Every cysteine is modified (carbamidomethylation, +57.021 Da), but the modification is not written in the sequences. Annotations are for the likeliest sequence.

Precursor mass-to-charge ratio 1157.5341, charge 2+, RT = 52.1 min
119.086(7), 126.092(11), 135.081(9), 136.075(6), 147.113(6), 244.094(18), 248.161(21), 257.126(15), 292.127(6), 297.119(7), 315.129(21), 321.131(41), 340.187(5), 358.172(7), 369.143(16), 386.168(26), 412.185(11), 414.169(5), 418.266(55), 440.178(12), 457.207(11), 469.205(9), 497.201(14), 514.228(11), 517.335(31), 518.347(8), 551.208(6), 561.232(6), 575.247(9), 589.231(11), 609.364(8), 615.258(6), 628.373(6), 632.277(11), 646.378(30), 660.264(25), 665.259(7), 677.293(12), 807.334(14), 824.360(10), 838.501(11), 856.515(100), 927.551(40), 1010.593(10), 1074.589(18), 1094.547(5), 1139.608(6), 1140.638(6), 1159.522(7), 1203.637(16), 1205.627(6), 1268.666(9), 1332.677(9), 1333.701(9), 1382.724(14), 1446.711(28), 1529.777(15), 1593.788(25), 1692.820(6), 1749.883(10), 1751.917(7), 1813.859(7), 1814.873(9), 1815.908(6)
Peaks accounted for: {"y1": 147.113, "y2": 248.161, "b3": 257.126, "b4": 386.168, "b5": 457.207, "b6": 514.228, "b7": 677.293, "b8": 824.360, "b4-NH3": 369.143, "b5-NH3": 440.178, "b6-NH3": 497.201, "b7-NH3": 660.264, "b8-NH3": 807.334, "a4": 358.172, "ANE-H2O internal": 297.119, "ANE internal": 315.129, "PIE internal": 340.187, "Imm-Y": 136.075}
Peptide: AANEAGYFNEEM[+15.9949]APIEVK[+86.0004]TK (medium); alternatively AANEAGYFNEEM[+15.9949]APIEVKTK[+86.0004] (very low)
Too few site-determining ions to place the modification firmly.
Source protein: 3-ketoacyl-CoA thiolase, mitochondrial (Acaa2, Q8BWT1)

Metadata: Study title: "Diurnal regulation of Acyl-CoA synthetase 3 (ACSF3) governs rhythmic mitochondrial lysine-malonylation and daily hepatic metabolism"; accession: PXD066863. The origin of the sample is Mus musculus. The study asks how the mitochondrial enzyme ACSF3 drives daily rhythms of protein lysine malonylation and hepatic metabolism. Livers from control shRNA and Acsf3 knockdown mice were collected around the clock, spiked with a common heavy SILAC liver reference, and malonylated peptides were enriched and quantified. Experimental condition: material: liver; genotype: Acsf3 knockdown (sh-Acsf3); time: 21 hour; extract: anti-malonyl-lysine antibody enrichment; spike-in: heavy SILAC liver reference mix. Digestion: trypsin. Instrument: Orbitrap Exploris 480 (fragmentation by HCD).